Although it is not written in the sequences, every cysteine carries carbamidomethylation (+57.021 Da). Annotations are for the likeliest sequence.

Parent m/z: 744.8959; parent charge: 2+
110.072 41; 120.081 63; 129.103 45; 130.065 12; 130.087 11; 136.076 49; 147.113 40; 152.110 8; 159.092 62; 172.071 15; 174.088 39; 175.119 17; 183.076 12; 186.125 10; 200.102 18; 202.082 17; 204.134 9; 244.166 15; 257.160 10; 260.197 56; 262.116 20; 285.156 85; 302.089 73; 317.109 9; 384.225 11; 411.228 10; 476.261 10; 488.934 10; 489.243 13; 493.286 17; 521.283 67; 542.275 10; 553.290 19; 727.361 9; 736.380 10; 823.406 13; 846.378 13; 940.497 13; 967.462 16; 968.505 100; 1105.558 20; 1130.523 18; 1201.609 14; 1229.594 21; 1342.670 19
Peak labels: 110.072 = imm. H | 129.103 = y1-18 | 130.087 = y1-17 | 136.076 = imm. Y | 147.113 = y1 | 172.071 = b2 | 257.160 = a3 | 260.197 = y2 | 285.156 = b3 | 384.225 = b4 | 493.286 = a5 | 521.283 = b5 | 553.290 = y9^2 | 736.380 = precursor-17^2 | 967.462 = b9 | 968.505 = y8 | 1105.558 = y9 | 1130.523 = b10 | 1229.594 = b11 | 1342.670 = b12
Plausible peptides: {"NGLVHPAYDYVLK": "very high"}
Mods: none | Chemical formula: C70H105N17O19 | Theoretical neutral mass: 1487.7773 Da | Error: -0.0 ppm | Explained intensity: 57% | Bond coverage: 8 of 12 | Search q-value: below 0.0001 | Protein match: Glycine--tRNA ligase alpha subunit (glyQ, A0A3Q8C9P1) | Position in protein: 230-242 | Measured neutral mass: 1487.777 Da

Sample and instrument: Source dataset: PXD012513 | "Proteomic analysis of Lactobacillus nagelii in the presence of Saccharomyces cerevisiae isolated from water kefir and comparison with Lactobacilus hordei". Conditions of this sample: organism: Liquorilactobacillus hordei; strain: TMW 1.1822; material: whole culture cells; treatment: none (single culture); time: 10 hour; medium: water kefir medium. Proteins were cut into peptides with trypsin. MS2 spectra: HCD, acquired on Q Exactive HF.